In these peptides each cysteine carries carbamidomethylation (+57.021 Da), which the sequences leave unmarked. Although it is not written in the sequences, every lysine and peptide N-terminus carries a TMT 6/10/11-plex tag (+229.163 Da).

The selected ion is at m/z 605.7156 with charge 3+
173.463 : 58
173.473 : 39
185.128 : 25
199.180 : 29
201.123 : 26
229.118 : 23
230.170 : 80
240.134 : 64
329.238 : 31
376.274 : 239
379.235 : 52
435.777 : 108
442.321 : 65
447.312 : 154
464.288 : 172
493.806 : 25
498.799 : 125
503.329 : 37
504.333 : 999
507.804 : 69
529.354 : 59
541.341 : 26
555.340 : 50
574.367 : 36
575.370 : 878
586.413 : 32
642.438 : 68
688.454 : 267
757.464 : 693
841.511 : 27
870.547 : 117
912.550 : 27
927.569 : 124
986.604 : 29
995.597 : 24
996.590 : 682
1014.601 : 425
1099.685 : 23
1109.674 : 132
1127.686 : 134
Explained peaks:
376.274 y1 +K
447.312 y2 +A
504.333 y3 +G
575.370 y4 +A
688.454 y5 +I
329.238 b1 +V
442.321 b2 +I
529.354 b3 +S
642.438 b4 +L
757.464 b5 +D
870.547 b6 +L
927.569 b7 +G
1014.601 b8 +S
1127.686 b9 +L
996.590 b8-18
1109.674 b9-18
986.604 a8
1099.685 a9
185.128 int IA
201.123 int IS
229.118 int LD
230.170 cleaved tag
Top candidate: VISLDLGSLIAGAK
Conf.: 99%
Close rivals: none
Theoretical neutral mass: 1814.1283 Da
Precursor mass error: -1.8 ppm
Backbone bonds with an ion: 13 of 13
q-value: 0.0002
From protein: Putative heat shock protein (CTHT_0058070, G0SCQ6)
Observed mass: 1814.125 Da

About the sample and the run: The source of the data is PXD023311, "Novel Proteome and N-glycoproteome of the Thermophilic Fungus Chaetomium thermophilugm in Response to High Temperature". Organism: Thermochaetoides thermophila. Sample details: strain: CGMCC 3.17990; material: mycelium; medium: CCM medium; time: 3 days growth; temperature: 30, 50 and 55 °C mixed in one TMT set; fraction: 10. Digestion: trypsin. Spectra from Q Exactive Plus, fragmentation method HCD.